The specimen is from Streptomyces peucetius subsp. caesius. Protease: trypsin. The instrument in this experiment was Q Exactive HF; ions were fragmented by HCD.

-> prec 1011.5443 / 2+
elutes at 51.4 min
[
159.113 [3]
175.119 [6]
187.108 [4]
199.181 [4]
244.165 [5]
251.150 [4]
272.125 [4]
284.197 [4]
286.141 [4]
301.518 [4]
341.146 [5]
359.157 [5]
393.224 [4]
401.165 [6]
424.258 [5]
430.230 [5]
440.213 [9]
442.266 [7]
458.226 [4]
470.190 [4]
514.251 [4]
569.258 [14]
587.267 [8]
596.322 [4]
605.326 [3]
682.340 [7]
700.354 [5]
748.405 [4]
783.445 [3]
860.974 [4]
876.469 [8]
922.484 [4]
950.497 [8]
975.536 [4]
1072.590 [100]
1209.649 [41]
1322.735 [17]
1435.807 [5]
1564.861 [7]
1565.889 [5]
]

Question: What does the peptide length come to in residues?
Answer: The peptide has 19 residues.

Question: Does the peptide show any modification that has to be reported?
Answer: No modification to report.

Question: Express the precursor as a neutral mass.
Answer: Multiplying (m/z − 1.00728) by 2 gives a neutral mass of 2021.074 Da.

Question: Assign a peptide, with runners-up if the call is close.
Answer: SVDGVEILHPVQANAVFAR (very high)

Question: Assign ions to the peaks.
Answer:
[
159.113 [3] a2
175.119 [6] y1
187.108 [4] b2
199.181 [4] ?
244.165 [5] ?
251.150 [4] int. LH
272.125 [4] int. VDG
284.197 [4] ?
286.141 [4] int. GVE
301.518 [4] ?
341.146 [5] b4-18
359.157 [5] b4
393.224 [4] y3
401.165 [6] int. DGVE
424.258 [5] ?
430.230 [5] a5
440.213 [9] b5-18
442.266 [7] ?
458.226 [4] b5
470.190 [4] ?
514.251 [4] ?
569.258 [14] b6-18
587.267 [8] b6
596.322 [4] ?
605.326 [3] y11^2+
682.340 [7] b7-18
700.354 [5] b7
748.405 [4] y7
783.445 [3] ?
860.974 [4] y16^2+
876.469 [8] y8
922.484 [4] ?
950.497 [8] b9
975.536 [4] y9
1072.590 [100] y10
1209.649 [41] y11
1322.735 [17] y12
1435.807 [5] y13
1564.861 [7] y14
1565.889 [5] ?
]

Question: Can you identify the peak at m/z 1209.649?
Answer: mz=1209.649; ion=y11; description=the last 11 residues (HPVQANAVFAR), charge 1+

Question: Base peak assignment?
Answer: Identity of m/z 1072.590: y10 - the last 10 residues (PVQANAVFAR), charge 1+.

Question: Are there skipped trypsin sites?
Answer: None were missed.